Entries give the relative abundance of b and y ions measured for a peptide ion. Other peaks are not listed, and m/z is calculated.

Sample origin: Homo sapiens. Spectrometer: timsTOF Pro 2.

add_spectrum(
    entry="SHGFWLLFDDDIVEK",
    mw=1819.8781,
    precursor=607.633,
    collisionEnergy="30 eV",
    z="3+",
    peaks=[(364.6794, 100, "b6 2+"), (615.2674, 38, "b5"), (667.2960, 86, "b11 2+"), (718.3618, 20, "y6"), (728.3515, 26, "b6"), (833.3887, 35, "y7"), (841.4355, 64, "b7"), (980.4571, 73, "y8"), (1093.5411, 88, "y9")]
)

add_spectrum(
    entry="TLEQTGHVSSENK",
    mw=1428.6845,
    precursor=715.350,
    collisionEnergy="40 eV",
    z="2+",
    peaks=[(344.1816, 39, "b3"), (857.4112, 39, "y8"), (866.4366, 30, "b8"), (958.4589, 100, "y9"), (1169.5433, 44, "b11")]
)

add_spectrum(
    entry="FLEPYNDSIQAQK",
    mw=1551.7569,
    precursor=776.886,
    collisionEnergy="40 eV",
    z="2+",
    peaks=[(261.1598, 100, "b2"), (346.2085, 66, "y3"), (390.2024, 50, "b3"), (487.2551, 35, "b4"), (587.3511, 37, "y5"), (650.3184, 80, "b5"), (674.3832, 67, "y6"), (764.3614, 56, "b6"), (789.4101, 44, "y7"), (879.3883, 55, "b7"), (903.4531, 37, "y8"), (1066.5164, 34, "y9"), (1079.5044, 45, "b9"), (1163.5691, 66, "y10"), (1207.5630, 36, "b10"), (1278.6001, 40, "b11"), (1292.6117, 32, "y11"), (1405.6958, 29, "y12")]
)

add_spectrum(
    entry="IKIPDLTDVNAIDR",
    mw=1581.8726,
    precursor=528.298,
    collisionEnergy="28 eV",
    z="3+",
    peaks=[(340.7207, 78, "b6 2+"), (355.2704, 58, "b3"), (403.2299, 26, "y3"), (474.2671, 70, "y4"), (588.3100, 59, "y5"), (614.8120, 100, "y11 2+"), (680.4341, 57, "b6"), (687.3784, 39, "y6"), (781.4818, 57, "b7"), (802.4053, 63, "y7"), (896.5088, 55, "b8"), (995.5771, 32, "b9"), (1180.6572, 88, "b11")]
)

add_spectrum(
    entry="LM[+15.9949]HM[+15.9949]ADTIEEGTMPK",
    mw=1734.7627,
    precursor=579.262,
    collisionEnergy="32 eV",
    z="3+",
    peaks=[(244.1656, 37, "y2"), (308.6327, 62, "b5 2+"), (366.1462, 83, "b6 2+"), (375.2061, 46, "y3"), (398.1856, 31, "b3"), (533.2752, 38, "y5"), (545.2211, 28, "b4"), (602.2546, 41, "b10 2+"), (616.2582, 33, "b5"), (662.3178, 100, "y6"), (731.2851, 33, "b6"), (791.3604, 49, "y7"), (832.3328, 28, "b7"), (904.4445, 41, "y8"), (945.4169, 26, "b8"), (1120.5190, 30, "y10"), (1191.5562, 30, "y11")]
)

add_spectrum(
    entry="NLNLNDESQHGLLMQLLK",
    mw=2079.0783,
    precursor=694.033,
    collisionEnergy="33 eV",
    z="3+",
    peaks=[(342.1772, 34, "b3"), (373.2809, 18, "y3"), (569.3042, 24, "b5"), (632.3800, 22, "y5"), (634.3632, 41, "y11 2+"), (668.3180, 42, "b12 2+"), (698.8845, 41, "y12 2+"), (745.4641, 5, "y6"), (756.3979, 41, "y13 2+"), (813.4194, 93, "y14 2+"), (869.9614, 48, "y15 2+"), (915.5696, 17, "y8"), (926.9829, 100, "y16 2+"), (967.4937, 33, "b17 2+"), (983.5250, 39, "y17 2+"), (1052.6285, 12, "y9"), (1180.6871, 12, "y10"), (1267.7191, 5, "y11"), (1335.6288, 19, "b12")]
)

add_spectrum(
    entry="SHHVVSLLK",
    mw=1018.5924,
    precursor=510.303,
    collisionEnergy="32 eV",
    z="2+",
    peaks=[(260.1969, 39, "y2"), (362.1571, 39, "b3"), (461.2256, 44, "b4"), (559.3813, 42, "y5"), (560.2939, 27, "b5"), (647.3260, 88, "b6"), (658.4498, 100, "y6"), (760.4100, 35, "b7"), (795.5087, 59, "y7"), (873.4941, 42, "b8")]
)

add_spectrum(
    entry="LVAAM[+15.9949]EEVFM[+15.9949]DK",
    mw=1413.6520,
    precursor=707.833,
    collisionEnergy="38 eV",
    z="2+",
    peaks=[(213.1598, 70, "b2"), (284.1969, 54, "b3"), (355.2340, 76, "b4"), (409.1751, 53, "y3"), (556.2436, 69, "y4"), (631.3120, 42, "b6"), (655.3120, 58, "y5"), (760.3546, 100, "b7"), (784.3546, 61, "y6"), (859.4230, 47, "b8"), (913.3972, 77, "y7"), (1060.4326, 69, "y8"), (1131.4697, 51, "y9"), (1153.5269, 52, "b10"), (1202.5068, 82, "y10")]
)

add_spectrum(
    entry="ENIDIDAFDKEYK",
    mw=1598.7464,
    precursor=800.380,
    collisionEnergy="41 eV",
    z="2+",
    peaks=[(472.2038, 57, "b4"), (567.3137, 82, "y4"), (700.3148, 59, "b6"), (900.4462, 51, "y7"), (1015.4731, 43, "y8"), (1128.5571, 58, "y9"), (1243.5841, 47, "y10"), (1356.6682, 100, "y11")]
)

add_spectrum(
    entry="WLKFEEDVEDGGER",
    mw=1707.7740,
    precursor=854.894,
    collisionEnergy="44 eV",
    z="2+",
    peaks=[(300.1707, 41, "b2"), (361.1830, 49, "y3"), (418.2045, 44, "y4"), (428.2656, 16, "b3"), (533.2314, 100, "y5"), (575.3340, 36, "b4"), (662.2740, 86, "y6"), (704.3766, 7, "b5"), (761.3424, 39, "y7"), (876.3694, 37, "y8"), (1005.4120, 51, "y9"), (1047.5145, 16, "b8"), (1134.4546, 52, "y10"), (1176.5571, 34, "b9"), (1281.5229, 52, "y11"), (1291.5841, 45, "b10"), (1409.6179, 34, "y12")]
)